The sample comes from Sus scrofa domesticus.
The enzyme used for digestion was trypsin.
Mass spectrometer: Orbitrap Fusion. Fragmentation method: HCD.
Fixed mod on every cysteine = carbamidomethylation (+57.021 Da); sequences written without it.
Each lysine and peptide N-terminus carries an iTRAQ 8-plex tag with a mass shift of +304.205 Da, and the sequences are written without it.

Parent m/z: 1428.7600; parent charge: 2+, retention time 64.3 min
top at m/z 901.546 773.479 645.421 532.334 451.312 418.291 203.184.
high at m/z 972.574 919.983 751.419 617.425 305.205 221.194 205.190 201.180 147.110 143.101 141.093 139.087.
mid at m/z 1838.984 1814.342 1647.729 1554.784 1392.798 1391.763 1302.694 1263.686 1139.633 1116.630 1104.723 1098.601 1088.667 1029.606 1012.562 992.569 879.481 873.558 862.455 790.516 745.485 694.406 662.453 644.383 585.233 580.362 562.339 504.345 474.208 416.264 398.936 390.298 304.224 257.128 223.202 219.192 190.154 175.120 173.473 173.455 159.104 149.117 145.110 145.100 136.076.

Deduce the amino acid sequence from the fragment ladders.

Precursor at m/z 1428.7600 and 2+, hence neutral mass 2855.505 Da.

y series (read from the C-terminus; start 19.018, water plus a proton):
y1 451.312: +432.294 = K(+304.21)
y2 580.362: +129.050 = E
y3 694.406: +114.044 = N
y4 751.419: +57.013 = G
y5 879.481: +128.062 = Q
y6 992.569: +113.088 = L/I
y7 1139.633: +147.064 = F
y8 1302.694: +163.061 = Y
From the last y ion to the whole peptide (MH+): 1553.82 = a stretch that the mass alone does not identify

Reading from the N-terminal end, the b series starts at a proton (1.007):
b1 418.291: +417.284 = L/I with the terminal +304.21
b2 532.334: +114.043 = N
b3 645.421: +113.087 = L/I
b4 773.479: +128.058 = Q
b5 901.546: +128.067 = Q
b6 972.574: +71.028 = A
b7 1029.606: +57.032 = G
b8 1116.630: +87.024 = S
b9 1263.686: +147.056 = F
b10 1391.763: +128.077 = Q

Between the cleavages of b 1391.763 and y 1302.694, by the precursor mass: 163.06 = Y

The matched peptide reads LNLQQAGSFQYYFLQGNEK and has a calculated mass of 2855.507 Da. Telling L from I takes more than these masses.

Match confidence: 0.99
Peak identities: 136.08 -> immonium Y, 390.30 -> a1+, 418.29 -> b1+, 451.31 -> y1+, 504.35 -> a2+, 532.33 -> b2+, 580.36 -> y2+, 617.43 -> a3+, 645.42 -> b3+, 694.41 -> y3+, 745.49 -> a4+, 751.42 -> y4+, 773.48 -> b4+, 862.46 -> y5-NH3+, 879.48 -> y5+, 901.55 -> b5+, 972.57 -> b6+, 992.57 -> y6+, 1012.56 -> b7-NH3+, 1029.61 -> b7+, 1098.60 -> b8-H2O+, 1116.63 -> b8+, 1139.63 -> y7+, 1263.69 -> b9+, 1302.69 -> y8+, 1391.76 -> b10+